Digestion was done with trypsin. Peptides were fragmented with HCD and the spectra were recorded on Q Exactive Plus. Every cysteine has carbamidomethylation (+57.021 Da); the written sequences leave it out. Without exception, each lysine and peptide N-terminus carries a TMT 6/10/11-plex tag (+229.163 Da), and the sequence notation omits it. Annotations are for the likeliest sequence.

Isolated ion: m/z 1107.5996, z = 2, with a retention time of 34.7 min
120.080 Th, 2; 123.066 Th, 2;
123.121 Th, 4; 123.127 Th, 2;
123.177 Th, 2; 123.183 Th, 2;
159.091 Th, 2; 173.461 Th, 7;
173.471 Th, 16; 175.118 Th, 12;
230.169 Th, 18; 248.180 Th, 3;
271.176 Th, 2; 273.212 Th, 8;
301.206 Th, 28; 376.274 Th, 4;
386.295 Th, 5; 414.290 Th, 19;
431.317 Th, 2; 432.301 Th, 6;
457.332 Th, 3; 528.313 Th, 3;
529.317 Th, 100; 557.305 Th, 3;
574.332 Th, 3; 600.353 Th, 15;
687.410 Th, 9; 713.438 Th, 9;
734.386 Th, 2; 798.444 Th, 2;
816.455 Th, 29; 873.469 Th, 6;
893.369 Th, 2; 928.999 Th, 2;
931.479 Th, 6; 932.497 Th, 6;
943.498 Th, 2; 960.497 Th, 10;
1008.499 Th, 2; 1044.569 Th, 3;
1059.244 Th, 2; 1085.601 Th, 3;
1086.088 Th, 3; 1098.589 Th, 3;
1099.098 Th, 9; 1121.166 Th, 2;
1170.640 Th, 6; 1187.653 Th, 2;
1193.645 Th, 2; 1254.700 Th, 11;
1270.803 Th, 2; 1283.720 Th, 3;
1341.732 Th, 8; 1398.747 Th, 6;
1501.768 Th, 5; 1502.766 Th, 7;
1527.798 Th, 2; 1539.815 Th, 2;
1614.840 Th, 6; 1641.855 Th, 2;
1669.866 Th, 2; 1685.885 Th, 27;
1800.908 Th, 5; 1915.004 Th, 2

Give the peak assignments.
175.12 is y1, 574.33 is y5, 687.41 is y6, 816.46 is y7, 931.48 is y8, 1044.57 is y9, 1254.70 is y11, 1341.73 is y12, 1501.77 is y13, 1614.84 is y14, 1685.89 is y15, 1800.91 is y16, 301.21 is b1, 414.29 is b2, 529.32 is b3, 600.35 is b4, 713.44 is b5, 873.47 is b6, 960.50 is b7, 1170.64 is b9, 1283.72 is b10, 1398.75 is b11, 1527.80 is b12, 271.18 is y2-NH3, 557.31 is y5-NH3, 798.44 is y7-H2O, 273.21 is a1, 386.30 is a2, 1098.59 is prec-H2O++, 230.17 is cleaved tag, 1502.77 is y13 13C

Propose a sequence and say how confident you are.
ALN[Deamidated]ALCSPLIDELNTALR (confident, 99%)